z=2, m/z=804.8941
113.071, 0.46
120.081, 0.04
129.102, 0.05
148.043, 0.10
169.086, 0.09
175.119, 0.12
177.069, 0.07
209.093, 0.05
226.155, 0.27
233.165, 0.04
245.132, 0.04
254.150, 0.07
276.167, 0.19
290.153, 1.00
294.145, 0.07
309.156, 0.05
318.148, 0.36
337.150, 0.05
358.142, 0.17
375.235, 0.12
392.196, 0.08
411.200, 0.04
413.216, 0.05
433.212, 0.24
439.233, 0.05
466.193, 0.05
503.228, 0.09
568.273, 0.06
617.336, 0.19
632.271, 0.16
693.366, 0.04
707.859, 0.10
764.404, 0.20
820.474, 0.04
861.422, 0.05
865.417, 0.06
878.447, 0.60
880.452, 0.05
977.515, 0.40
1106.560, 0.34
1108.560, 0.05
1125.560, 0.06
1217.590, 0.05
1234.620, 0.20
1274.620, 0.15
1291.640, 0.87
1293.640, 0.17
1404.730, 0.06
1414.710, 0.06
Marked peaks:
175.12: y1
276.17: y2
375.24: y3
617.34: y5
764.40: y6
878.45: y7
977.52: y8
1106.56: y9
1234.62: y10
1291.64: y11
1404.73: y12
318.15: b2
503.23: b4
632.27: b5
861.42: y7-NH3
1217.59: y10-NH3
1274.62: y11-NH3
254.15: b2-CH4SO
439.23: b4-CH4SO
568.27: b5-CH4SO
177.07: a1
290.15: a2
120.08: imm F
What it could be:
  [Carbamidomethyl]-M[Oxidation]LGQEVNFNQVTR	probable
Mods: carbamidomethylation on the N-terminus and oxidation on M1
Molecular formula: C67H109N21O23S
Calculated monoisotopic mass: 1607.7726 Da
Explained intensity: 68%
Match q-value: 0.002
Neutral mass: 1607.774 Da

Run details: Species sampled: Xenopus laevis. Digestion protease: trypsin. What were the spectra measured on? Q Exactive.